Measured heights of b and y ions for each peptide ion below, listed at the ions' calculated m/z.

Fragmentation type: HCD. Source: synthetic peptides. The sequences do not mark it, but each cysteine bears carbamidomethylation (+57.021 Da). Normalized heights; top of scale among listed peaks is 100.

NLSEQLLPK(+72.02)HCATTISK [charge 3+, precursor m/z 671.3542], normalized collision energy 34
147.113 (39) y1
228.134 (100) b2
234.145 (81) y2
315.166 (17) b3
347.229 (15) y3
444.209 (10) b4
448.277 (11) y4
549.324 (16) y5
572.267 (6) b5
620.361 (14) y6
685.352 (4) b6
798.436 (7) b7

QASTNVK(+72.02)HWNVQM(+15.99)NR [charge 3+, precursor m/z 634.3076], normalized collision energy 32
175.119 (100) y1
200.103 (32) b2
282.632 (1) y4^2
287.135 (10) b3
289.162 (6) y2
332.166 (7) y5^2
389.187 (9) y6^2
401.209 (7) b7^2
482.227 (4) y7^2
550.756 (19) y8^2
564.256 (25) y4
601.294 (17) b6
619.799 (2) b10^2
650.814 (27) y9^2
663.324 (9) y5
700.349 (8) y10^2
757.370 (15) y11^2
777.367 (31) y6
801.410 (2) b7
806.880 (2) b13^2
807.894 (3) y12^2
851.410 (23) y13^2
886.928 (10) y14^2
963.447 (27) y7
1100.505 (13) y8
1300.621 (2) y9

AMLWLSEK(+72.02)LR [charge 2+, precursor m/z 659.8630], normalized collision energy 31
175.119 (100) y1
203.085 (79) b2
288.203 (23) y2
316.169 (57) b3
352.701 (5) y5^2
488.319 (22) y3
516.265 (3) b8^2
558.824 (12) y8^2
572.807 (6) b9^2
617.362 (21) y4
704.394 (63) y5
817.478 (64) y6
1003.557 (27) y7
1031.523 (1) b8
1116.641 (20) y8

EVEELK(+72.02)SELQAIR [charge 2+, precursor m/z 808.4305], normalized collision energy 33
175.119 (95) y1
229.118 (32) b2
288.203 (29) y2
358.161 (17) b3
359.240 (16) y3
487.299 (18) y4
600.383 (24) y5
800.404 (35) b6
816.457 (100) y7
1016.573 (75) y8
1129.658 (45) y9
1328.658 (27) b11
1387.743 (30) y11
1441.742 (73) b12

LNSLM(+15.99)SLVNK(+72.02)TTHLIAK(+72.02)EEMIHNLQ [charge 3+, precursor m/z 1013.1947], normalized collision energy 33
147.076 (21) y1
228.134 (100) b2
260.160 (9) y2
315.166 (91) b3
374.203 (12) y3
428.250 (12) b4
511.262 (87) y4
575.286 (7) b5
624.346 (15) y5
755.387 (14) y6
824.430 (8) y13^2
884.429 (13) y7
1082.557 (12) y17^2
1132.091 (21) y18^2
1188.629 (23) b10
1188.633 (23) y19^2
1213.588 (26) y9
1232.149 (19) y20^2
1284.625 (35) y10
1305.667 (62) y21^2
1332.690 (11) b22^2
1389.712 (25) b23^2
1390.725 (18) b12
1397.709 (21) y11
1405.725 (10) y23^2
1510.793 (9) y12
1753.952 (12) b15

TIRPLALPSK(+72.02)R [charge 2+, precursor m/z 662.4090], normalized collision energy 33
175.119 (85) y1
215.139 (13) b2
371.240 (46) b3
375.235 (3) y2
555.343 (6) y9^2
559.320 (15) y4
652.414 (6) b6
672.404 (7) y5
743.441 (10) y6
765.498 (29) b7
856.525 (5) y7
949.583 (7) b9
953.578 (100) y8
1149.699 (11) b10

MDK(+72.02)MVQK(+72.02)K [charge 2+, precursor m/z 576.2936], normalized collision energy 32
147.113 (66) y1
247.075 (19) b2
347.229 (77) y2
447.191 (100) b3
453.260 (10) y6^2
475.287 (44) y3
503.241 (5) b7^2
574.356 (56) y4
578.231 (9) b4
677.300 (7) b5
705.396 (86) y5
805.358 (1) b6
905.512 (38) y6
1020.539 (53) y7

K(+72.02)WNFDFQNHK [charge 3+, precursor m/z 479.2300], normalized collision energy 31
147.113 (100) y1
263.640 (3) y4^2
284.172 (30) y2
337.174 (86) y5^2
382.174 (4) b5^2
387.203 (66) b2
394.688 (20) y6^2
398.215 (39) y3
455.708 (5) b6^2
468.222 (18) y7^2
501.246 (86) b3
525.244 (23) y8^2
526.273 (27) y4
645.289 (6) b9^2
648.314 (45) b4
673.342 (52) y5
763.341 (15) b5
788.369 (28) y6
935.437 (13) y7
1049.480 (5) y8

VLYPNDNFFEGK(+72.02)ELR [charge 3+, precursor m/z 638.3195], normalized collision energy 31
175.119 (28) y1
213.160 (44) b2
288.203 (27) y2
309.184 (5) y4^2
337.695 (9) y5^2
417.246 (23) y3
473.276 (3) b4
549.285 (2) y8^2
587.319 (2) b5
617.362 (15) y4
674.383 (100) y5
702.346 (10) b6
769.368 (3) y12^2
803.426 (87) y6
816.389 (15) b7
850.899 (1) y13^2
950.494 (52) y7
963.457 (18) b8
1097.563 (5) y8
1110.526 (4) b9
1211.605 (1) y9
1440.675 (2) y11

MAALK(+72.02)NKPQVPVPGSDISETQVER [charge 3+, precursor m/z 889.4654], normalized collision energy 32
175.119 (18) y1
203.085 (11) b2
274.122 (40) b3
304.162 (4) y2
387.206 (7) b4
403.230 (1) y3
463.760 (1) b8^2
527.789 (6) b9^2
531.289 (3) y4
577.324 (6) b10^2
587.322 (12) b5
625.850 (7) b11^2
632.336 (11) y5
659.318 (100) y12^2
675.384 (1) b12^2
701.365 (7) b6
757.378 (5) y14^2
761.379 (8) y6
829.460 (5) b7
848.411 (36) y7
909.993 (1) b17^2
919.468 (2) y17^2
926.513 (1) b8
961.495 (15) y8
1040.537 (3) y19^2
1054.571 (6) b9
1076.522 (12) y9
1140.595 (7) y20^2
1153.640 (19) b10
1163.554 (6) y10
1197.137 (1) y21^2
1232.656 (3) y22^2
1268.174 (4) y23^2
1317.628 (78) y12
1349.761 (10) b12
1416.697 (3) y13
1513.749 (16) y14
1612.818 (1) y15
1837.929 (1) y17

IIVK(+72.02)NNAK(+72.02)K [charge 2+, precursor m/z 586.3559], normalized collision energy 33
147.113 (10) y1
227.175 (45) b2
326.244 (4) b3
347.229 (13) y2
418.266 (9) y3
423.738 (8) y6^2
473.272 (13) y7^2
529.814 (3) y8^2
532.309 (9) y4
646.352 (45) y5
846.468 (58) y6
945.536 (100) y7
1058.620 (13) y8